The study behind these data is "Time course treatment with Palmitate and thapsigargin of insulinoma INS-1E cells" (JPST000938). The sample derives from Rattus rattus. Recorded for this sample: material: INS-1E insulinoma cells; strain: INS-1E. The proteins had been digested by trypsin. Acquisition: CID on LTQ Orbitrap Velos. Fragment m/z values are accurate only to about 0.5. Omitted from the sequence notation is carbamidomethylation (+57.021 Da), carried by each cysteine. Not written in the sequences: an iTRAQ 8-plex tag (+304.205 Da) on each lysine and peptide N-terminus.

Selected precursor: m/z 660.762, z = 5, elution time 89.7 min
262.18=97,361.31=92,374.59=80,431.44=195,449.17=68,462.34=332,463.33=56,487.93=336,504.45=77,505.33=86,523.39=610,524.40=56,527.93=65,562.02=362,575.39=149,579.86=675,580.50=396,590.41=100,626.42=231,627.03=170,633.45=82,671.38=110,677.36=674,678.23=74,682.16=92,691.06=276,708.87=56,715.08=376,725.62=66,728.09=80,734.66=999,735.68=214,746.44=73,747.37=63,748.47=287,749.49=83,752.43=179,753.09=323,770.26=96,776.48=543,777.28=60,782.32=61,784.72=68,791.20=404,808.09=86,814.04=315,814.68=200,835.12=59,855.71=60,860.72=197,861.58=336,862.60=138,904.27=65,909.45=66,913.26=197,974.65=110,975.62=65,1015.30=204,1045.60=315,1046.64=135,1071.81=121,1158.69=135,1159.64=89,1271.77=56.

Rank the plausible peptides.
SLQDIIAILGM[Oxidation]DELSEEDKLTVSR
Confidence: 0.99

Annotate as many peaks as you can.
262.18 -> y2+ +SR | 361.31 -> y3+ +V | 462.34 -> y4+ +T | 575.39 -> y5+ +L | 504.45 -> y6++ +K | 562.02 -> y7++ +D | 626.42 -> y8++ +E | 691.06 -> y9++ +E | 734.66 -> y10++ +S | 791.20 -> y11++ +L | 855.71 -> y12++ +E | 913.26 -> y13++ +D | 1015.30 -> y15++ +GM[Oxidation] | 677.36 -> y15+++ | 1071.81 -> y16++ +L | 715.08 -> y16+++ | 776.48 -> y18+++ +AI | 814.04 -> y19+++ +I | 505.33 -> b2+ +SL | 633.45 -> b3+ +Q | 748.47 -> b4+ +D | 861.58 -> b5+ +I | 431.44 -> b5++ | 974.65 -> b6+ +I | 1045.60 -> b7+ +A | 1158.69 -> b8+ +I | 1271.77 -> b9+ +L | 860.72 -> b13++ | 463.33 -> y4+ M+1 | 749.49 -> b4+ M+1 | 862.60 -> b5+ M+1 | 975.62 -> b6+ M+1 | 1046.64 -> b7+ M+1 | 1159.64 -> b8+ M+1

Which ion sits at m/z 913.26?
m/z 913.26 is identified as y13++, representing the last 13 residues (DELSEEDKLTVSR), charge 2+.

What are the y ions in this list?
y2, y3, y4, y5, y6, y7, y8, y9, y10, y11, y12, y13, y15, y16, y18 and y19.

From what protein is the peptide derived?
ATP synthase F(1) complex catalytic subunit beta, mitochondrial (Atp5f1b, P10719, Rattus norvegicus), residues 433 to 456; it is shared, with other genes numbering 1.

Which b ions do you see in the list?
b2, b3, b4, b5, b6, b7, b8, b9 and b13.